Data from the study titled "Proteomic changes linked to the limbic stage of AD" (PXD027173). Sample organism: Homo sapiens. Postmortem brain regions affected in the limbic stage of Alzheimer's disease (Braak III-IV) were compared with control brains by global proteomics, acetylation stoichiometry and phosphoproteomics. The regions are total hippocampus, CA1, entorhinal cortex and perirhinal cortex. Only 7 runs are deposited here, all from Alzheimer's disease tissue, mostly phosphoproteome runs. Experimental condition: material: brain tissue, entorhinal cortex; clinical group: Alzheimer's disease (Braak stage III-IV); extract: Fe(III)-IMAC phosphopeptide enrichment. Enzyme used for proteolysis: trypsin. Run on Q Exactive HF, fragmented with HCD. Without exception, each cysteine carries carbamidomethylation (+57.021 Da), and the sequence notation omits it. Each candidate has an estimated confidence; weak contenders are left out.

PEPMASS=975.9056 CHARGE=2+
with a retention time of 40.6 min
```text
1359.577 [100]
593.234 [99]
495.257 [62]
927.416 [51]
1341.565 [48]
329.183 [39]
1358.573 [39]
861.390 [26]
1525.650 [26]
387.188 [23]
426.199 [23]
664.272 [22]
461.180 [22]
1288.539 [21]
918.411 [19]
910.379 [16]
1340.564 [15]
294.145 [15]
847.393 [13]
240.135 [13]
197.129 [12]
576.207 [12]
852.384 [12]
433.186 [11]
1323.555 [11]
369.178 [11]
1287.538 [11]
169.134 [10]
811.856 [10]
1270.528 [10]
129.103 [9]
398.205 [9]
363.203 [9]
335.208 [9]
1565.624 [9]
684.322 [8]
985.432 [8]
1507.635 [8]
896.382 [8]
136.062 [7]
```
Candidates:
* EKEPAEGNESSEAPS[Phospho]PVN, fairly confident, 90%
Elemental formula: C76H120N21O37P
Share of listed intensity explained: 46%
Taxon: Homo sapiens
Residues the ladder does not order: E1-E3, P4-E6, G7-E12, P14-S15, P16-N18
Marked peaks:
y3: 329.18
y5: 593.23
y6: 664.27
b3: 387.19
b6: 684.32
b12: 1287.54
b13: 1358.57
y4-H3PO4: 398.21
y5-H3PO4: 495.26
y5-NH3: 576.21
b2-H2O: 240.14
b3-H2O: 369.18
b13-H2O: 1340.56
int PV-CO: 169.13
int PV: 197.13
int PS[Phospho]PV: 461.18